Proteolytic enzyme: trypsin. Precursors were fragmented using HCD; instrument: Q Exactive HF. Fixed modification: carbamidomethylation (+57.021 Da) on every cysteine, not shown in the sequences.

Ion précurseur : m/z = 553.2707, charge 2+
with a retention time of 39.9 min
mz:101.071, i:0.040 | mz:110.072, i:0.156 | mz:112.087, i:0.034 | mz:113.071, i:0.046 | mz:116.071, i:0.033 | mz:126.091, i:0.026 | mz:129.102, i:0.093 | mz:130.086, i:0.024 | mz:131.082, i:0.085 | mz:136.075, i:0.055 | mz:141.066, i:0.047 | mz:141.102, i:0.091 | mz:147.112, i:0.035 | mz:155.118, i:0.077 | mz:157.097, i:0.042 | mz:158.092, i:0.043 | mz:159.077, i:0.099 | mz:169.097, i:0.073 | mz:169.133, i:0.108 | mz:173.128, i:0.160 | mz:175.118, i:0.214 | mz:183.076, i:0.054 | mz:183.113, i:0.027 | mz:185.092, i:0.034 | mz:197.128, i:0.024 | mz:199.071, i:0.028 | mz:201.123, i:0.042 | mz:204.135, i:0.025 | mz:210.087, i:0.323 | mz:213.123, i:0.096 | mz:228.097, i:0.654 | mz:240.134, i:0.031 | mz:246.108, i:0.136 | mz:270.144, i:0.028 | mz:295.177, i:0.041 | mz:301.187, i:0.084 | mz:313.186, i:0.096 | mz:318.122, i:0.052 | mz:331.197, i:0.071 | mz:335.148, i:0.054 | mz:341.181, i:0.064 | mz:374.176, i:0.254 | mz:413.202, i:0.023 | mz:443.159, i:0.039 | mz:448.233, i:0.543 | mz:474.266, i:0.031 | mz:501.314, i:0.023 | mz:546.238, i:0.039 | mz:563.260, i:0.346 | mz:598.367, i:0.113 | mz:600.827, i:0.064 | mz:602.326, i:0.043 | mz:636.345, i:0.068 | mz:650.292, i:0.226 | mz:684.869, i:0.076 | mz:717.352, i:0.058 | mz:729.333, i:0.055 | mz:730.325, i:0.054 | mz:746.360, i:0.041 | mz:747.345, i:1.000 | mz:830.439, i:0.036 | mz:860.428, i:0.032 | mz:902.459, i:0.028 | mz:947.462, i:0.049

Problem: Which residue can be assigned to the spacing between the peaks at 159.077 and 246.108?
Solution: Subtraction gives 87.031, which matches the residue mass of serine (S) (87.032).

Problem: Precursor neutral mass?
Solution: The expression (m/z − 1.00728) × 2 evaluates to 1104.527 Da.

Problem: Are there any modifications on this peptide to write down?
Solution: None to report.

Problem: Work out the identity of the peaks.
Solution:
175.12 y1
335.15 y2
448.23 y3
563.26 y4
650.29 y5
747.35 y6
374.18 y6++
860.43 y7
947.46 y8
159.08 b2
246.11 b3
158.09 y1-NH3
318.12 y2-NH3
546.24 y4-NH3
729.33 y6-H2O
141.07 b2-H2O
228.10 b3-H2O
341.18 b4-H2O
131.08 a2
157.10 internal PS-CO
173.13 internal SL-CO
183.11 internal SL-H2O
185.09 internal PS
201.12 internal SL
413.20 internal LPSD
112.09 immonium R-NH3

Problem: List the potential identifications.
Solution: ASSLPSDLCR
Confidence: very high, 99%

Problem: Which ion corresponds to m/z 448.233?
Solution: m/z 448.233, ion y3, the last 3 residues (LCR), charge 1+.

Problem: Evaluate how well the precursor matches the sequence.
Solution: Calculation gives m/z 553.2690, hence an error of +3.2 ppm.

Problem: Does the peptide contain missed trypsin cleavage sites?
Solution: No missed sites.